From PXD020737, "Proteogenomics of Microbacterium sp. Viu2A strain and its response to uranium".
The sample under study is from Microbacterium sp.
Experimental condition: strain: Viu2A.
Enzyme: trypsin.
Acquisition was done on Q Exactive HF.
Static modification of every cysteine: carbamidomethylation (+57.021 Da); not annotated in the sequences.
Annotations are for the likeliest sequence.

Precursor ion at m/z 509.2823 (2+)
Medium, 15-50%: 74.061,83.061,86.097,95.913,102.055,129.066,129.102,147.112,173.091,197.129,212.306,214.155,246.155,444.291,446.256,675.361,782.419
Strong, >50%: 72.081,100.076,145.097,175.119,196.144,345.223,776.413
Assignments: 147.112 y1 +K | 446.256 y4 +EGL | 675.361 y6 +TQ | 776.413 y7 +T | 129.102 y1-H2O | 214.155 a2 | 74.061 T immonium | 86.097 L/I immonium | 102.055 E immonium
Possible peptides:
  QITTQEGLK | 99%
PTMs: none; Formula: C43H76N12O16; Calculated monoisotopic mass: 1016.5502 Da; Explained intensity: 30%; Cleavages seen: 4 of 8; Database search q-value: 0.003; Observed mass: 1016.550 Da; Stretches of unproven order: Q1-I2, T4-Q5, E6-L8